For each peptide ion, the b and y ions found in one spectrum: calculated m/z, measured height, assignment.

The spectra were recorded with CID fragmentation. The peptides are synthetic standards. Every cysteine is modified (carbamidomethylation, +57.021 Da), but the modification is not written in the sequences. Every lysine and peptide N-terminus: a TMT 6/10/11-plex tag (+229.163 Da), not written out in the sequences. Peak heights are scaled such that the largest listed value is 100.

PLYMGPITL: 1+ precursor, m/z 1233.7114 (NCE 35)
* mz:440.307 ab:16 = b2
* mz:603.370 ab:50 = b3
* mz:631.348 ab:2 = y6
* mz:734.411 ab:50 = b4
* mz:791.432 ab:49 = b5
* mz:794.412 ab:5 = y7
* mz:888.485 ab:6 = b6
* mz:1001.569 ab:46 = b7
* mz:1102.617 ab:100 = b8

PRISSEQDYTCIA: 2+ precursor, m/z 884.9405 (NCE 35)
* mz:363.170 ab:2 = y3
* mz:450.261 ab:2 = b6^2+
* mz:464.217 ab:2 = y4
* mz:483.324 ab:2 = b2
* mz:514.290 ab:4 = b7^2+
* mz:571.804 ab:64 = b8^2+
* mz:596.408 ab:2 = b3
* mz:627.281 ab:6 = y5
* mz:653.335 ab:17 = b9^2+
* mz:683.440 ab:6 = b4
* mz:703.859 ab:22 = b10^2+
* mz:742.308 ab:2 = y6
* mz:770.472 ab:41 = b5
* mz:783.875 ab:100 = b11^2+
* mz:840.417 ab:72 = b12^2+
* mz:870.366 ab:2 = y7
* mz:899.515 ab:8 = b6
* mz:1027.573 ab:7 = b7
* mz:1142.600 ab:20 = b8
* mz:1305.664 ab:11 = b9
* mz:1406.711 ab:10 = b10
* mz:1566.742 ab:2 = b11

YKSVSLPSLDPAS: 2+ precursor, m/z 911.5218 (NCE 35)
* mz:568.858 ab:8 = b6^2+
* mz:617.384 ab:1 = b7^2+
* mz:660.900 ab:5 = b8^2+
* mz:686.336 ab:7 = y7
* mz:717.442 ab:6 = b9^2+
* mz:750.491 ab:1 = b2
* mz:774.956 ab:100 = b10^2+
* mz:799.420 ab:1 = y8
* mz:823.482 ab:3 = b11^2+
* mz:837.523 ab:1 = b3
* mz:859.000 ab:30 = b12^2+
* mz:936.592 ab:2 = b4
* mz:1023.624 ab:3 = b5
* mz:1136.708 ab:11 = b6
* mz:1433.877 ab:1 = b9
* mz:1548.904 ab:4 = b10

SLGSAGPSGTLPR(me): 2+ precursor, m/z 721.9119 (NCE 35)
* mz:286.187 ab:15 = y2
* mz:317.202 ab:60 = b1
* mz:399.271 ab:6 = y3
* mz:430.286 ab:49 = b2
* mz:435.246 ab:10 = y9^2+
* mz:487.308 ab:37 = b3
* mz:500.319 ab:9 = y4
* mz:507.272 ab:11 = y11^2+
* mz:557.341 ab:21 = y5
* mz:563.814 ab:4 = y12^2+
* mz:574.340 ab:66 = b4
* mz:644.373 ab:6 = y6
* mz:645.377 ab:84 = b5
* mz:702.398 ab:81 = b6
* mz:741.425 ab:45 = y7
* mz:798.447 ab:100 = y8
* mz:799.451 ab:58 = b7
* mz:869.484 ab:50 = y9
* mz:886.483 ab:17 = b8
* mz:943.505 ab:8 = b9
* mz:956.516 ab:42 = y10
* mz:1013.537 ab:100 = y11
* mz:1044.552 ab:47 = b10
* mz:1126.621 ab:52 = y12
* mz:1157.636 ab:94 = b11
* mz:1254.689 ab:13 = b12

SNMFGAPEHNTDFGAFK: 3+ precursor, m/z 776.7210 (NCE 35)
* mz:317.202 ab:1 = b1
* mz:376.276 ab:40 = y1
* mz:399.739 ab:2 = y5^2+
* mz:431.245 ab:5 = b2
* mz:457.253 ab:4 = y6^2+
* mz:507.777 ab:2 = y7^2+
* mz:523.344 ab:53 = y2
* mz:562.286 ab:20 = b3
* mz:594.381 ab:22 = y3
* mz:600.787 ab:51 = b9^2+
* mz:633.327 ab:41 = y9^2+
* mz:651.403 ab:57 = y4
* mz:657.809 ab:81 = b10^2+
* mz:697.849 ab:4 = y10^2+
* mz:708.332 ab:51 = b11^2+
* mz:709.354 ab:21 = b4
* mz:746.375 ab:58 = y11^2+
* mz:766.376 ab:84 = b5
* mz:798.471 ab:83 = y5
* mz:810.404 ab:14 = y13^2+
* mz:837.413 ab:100 = b6
* mz:839.380 ab:42 = b13^2+
* mz:867.891 ab:23 = b14^2+
* mz:883.939 ab:7 = y14^2+
* mz:903.409 ab:56 = b15^2+
* mz:913.498 ab:33 = y6
* mz:934.465 ab:5 = b7
* mz:976.944 ab:14 = b16^2+
* mz:1006.480 ab:2 = y16^2+
* mz:1014.546 ab:33 = y7
* mz:1063.508 ab:41 = b8
* mz:1128.589 ab:27 = y8
* mz:1200.567 ab:7 = b9
* mz:1265.648 ab:1 = y9
* mz:1394.690 ab:11 = y10
* mz:1491.743 ab:1 = y11

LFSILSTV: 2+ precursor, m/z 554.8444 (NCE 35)
* mz:219.134 ab:23 = y2
* mz:306.166 ab:38 = y3
* mz:343.254 ab:50 = b1
* mz:419.250 ab:23 = y4
* mz:490.323 ab:23 = b2
* mz:577.355 ab:4 = b3
* mz:690.439 ab:38 = b4
* mz:766.435 ab:46 = y7
* mz:803.523 ab:100 = b5
* mz:890.555 ab:46 = b6
* mz:991.603 ab:4 = b7

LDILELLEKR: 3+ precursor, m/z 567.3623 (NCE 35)
* mz:175.119 ab:4 = y1
* mz:266.692 ab:56 = y2^2+
* mz:331.213 ab:2 = y3^2+
* mz:343.254 ab:4 = b1
* mz:387.755 ab:3 = y4^2+
* mz:444.297 ab:100 = y5^2+
* mz:458.281 ab:36 = b2
* mz:508.819 ab:3 = y6^2+
* mz:532.377 ab:4 = y2
* mz:571.365 ab:8 = b3
* mz:621.903 ab:39 = y8^2+
* mz:661.419 ab:3 = y3
* mz:679.416 ab:20 = y9^2+
* mz:684.449 ab:12 = b4
* mz:763.484 ab:41 = b9^2+
* mz:774.503 ab:23 = y4
* mz:813.492 ab:50 = b5
* mz:887.588 ab:1 = y5
* mz:926.576 ab:11 = b6
* mz:1016.630 ab:1 = y6
* mz:1039.660 ab:4 = b7
* mz:1168.703 ab:13 = b8

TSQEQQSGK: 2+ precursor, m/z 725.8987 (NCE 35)
* mz:331.218 ab:26 = b1
* mz:376.276 ab:18 = y1
* mz:388.727 ab:22 = y5^2+
* mz:418.250 ab:20 = b2
* mz:433.297 ab:31 = y2
* mz:520.329 ab:63 = y3
* mz:546.308 ab:39 = b3
* mz:560.793 ab:4 = y8^2+
* mz:648.388 ab:80 = y4
* mz:675.351 ab:100 = b4
* mz:776.446 ab:72 = y5
* mz:803.410 ab:40 = b5
* mz:905.489 ab:41 = y6
* mz:931.468 ab:35 = b6
* mz:1018.500 ab:26 = b7
* mz:1033.548 ab:10 = y7
* mz:1075.522 ab:6 = b8
* mz:1120.580 ab:49 = y8

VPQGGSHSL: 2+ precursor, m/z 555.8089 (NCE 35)
* mz:219.134 ab:3 = y2
* mz:329.239 ab:31 = b1
* mz:356.193 ab:9 = y3
* mz:391.693 ab:1 = y8^2+
* mz:426.291 ab:4 = b2
* mz:443.225 ab:5 = y4
* mz:446.746 ab:80 = b7^2+
* mz:490.262 ab:100 = b8^2+
* mz:500.246 ab:60 = y5
* mz:611.371 ab:5 = b4
* mz:668.393 ab:11 = b5
* mz:685.326 ab:1 = y7
* mz:755.425 ab:36 = b6
* mz:782.379 ab:31 = y8
* mz:892.484 ab:10 = b7

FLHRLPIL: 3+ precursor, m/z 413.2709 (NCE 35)
* mz:132.102 ab:3 = y1
* mz:314.194 ab:2 = b3^2+
* mz:342.239 ab:1 = y3
* mz:392.245 ab:6 = b4^2+
* mz:448.787 ab:16 = b5^2+
* mz:455.323 ab:1 = y4
* mz:490.323 ab:2 = b2
* mz:497.313 ab:4 = b6^2+
* mz:553.855 ab:100 = b7^2+
* mz:611.424 ab:2 = y5

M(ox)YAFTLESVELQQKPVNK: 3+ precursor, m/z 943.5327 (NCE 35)
* mz:376.276 ab:29 = y1
* mz:490.319 ab:14 = y2
* mz:586.382 ab:29 = y6^2+
* mz:686.440 ab:100 = y4
* mz:706.953 ab:43 = y8^2+
* mz:758.374 ab:29 = b4
* mz:771.474 ab:29 = y9^2+
* mz:821.009 ab:14 = y10^2+
* mz:859.422 ab:29 = b5
* mz:864.525 ab:57 = y11^2+
* mz:929.046 ab:43 = y12^2+
* mz:1036.112 ab:14 = y14^2+
* mz:1043.698 ab:29 = y5
* mz:1072.079 ab:86 = b14^2+
* mz:1101.549 ab:14 = b7
* mz:1109.646 ab:14 = y15^2+
* mz:1170.140 ab:43 = b16^2+
* mz:1171.756 ab:14 = y6
* mz:1227.161 ab:43 = b17^2+
* mz:1728.042 ab:43 = y11